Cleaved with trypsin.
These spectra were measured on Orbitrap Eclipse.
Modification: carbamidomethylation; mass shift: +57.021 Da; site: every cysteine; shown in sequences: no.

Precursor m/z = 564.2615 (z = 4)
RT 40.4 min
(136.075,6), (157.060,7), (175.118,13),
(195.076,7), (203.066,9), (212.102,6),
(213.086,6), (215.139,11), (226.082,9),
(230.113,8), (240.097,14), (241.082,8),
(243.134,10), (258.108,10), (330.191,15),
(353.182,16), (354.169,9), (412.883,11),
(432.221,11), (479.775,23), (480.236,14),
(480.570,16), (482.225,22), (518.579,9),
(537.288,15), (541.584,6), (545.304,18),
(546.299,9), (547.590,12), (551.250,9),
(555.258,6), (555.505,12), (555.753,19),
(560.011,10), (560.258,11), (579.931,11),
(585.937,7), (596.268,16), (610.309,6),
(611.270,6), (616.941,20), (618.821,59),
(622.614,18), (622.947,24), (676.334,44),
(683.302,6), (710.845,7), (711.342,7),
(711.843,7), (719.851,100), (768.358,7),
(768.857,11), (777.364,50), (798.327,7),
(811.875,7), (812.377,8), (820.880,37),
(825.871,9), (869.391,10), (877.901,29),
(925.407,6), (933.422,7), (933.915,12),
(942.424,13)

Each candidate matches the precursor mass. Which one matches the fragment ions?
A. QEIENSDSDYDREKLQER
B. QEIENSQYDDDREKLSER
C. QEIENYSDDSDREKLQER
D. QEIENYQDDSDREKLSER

A, peptide QEIENSDSDYDREKLQER. Matched b and y ions stand at 17 for A, 8 for B, 10 for C and 6 for D.

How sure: 0.99
Peak annotations: 175.12 = y1, 432.22 = y3, 545.30 = y4, 479.78 = y7^2, 537.29 = y8^2, 618.82 = y9^2, 412.88 = y9^3, 676.33 = y10^2, 719.85 = y11^2, 480.24 = y11^3, 777.36 = y12^2, 518.58 = y12^3, 820.88 = y13^2, 547.59 = y13^3, 877.90 = y14^2, 942.42 = y15^2, 258.11 = b2, 610.31 = y9-NH3^2, 710.85 = y11-H2O^2, 711.34 = y11-NH3^2, 768.36 = y12-H2O^2, 768.86 = y12-NH3^2, 811.88 = y13-H2O^2, 869.39 = y14-NH3^2, 933.42 = y15-H2O^2, 933.92 = y15-NH3^2, 240.10 = b2-H2O, 241.08 = b2-NH3, 353.18 = b3-H2O, 354.17 = b3-NH3, 482.23 = b4-H2O, 596.27 = b5-H2O, 683.30 = b6-H2O, 798.33 = b7-H2O, 230.11 = a2, 203.07 = SD internal, 215.14 = EI-CO internal, 243.13 = EI internal, 136.08 = Y immonium, 480.57 = y11^3 13C, 711.84 = y11-NH3^2 13C, 812.38 = y13-H2O^2 13C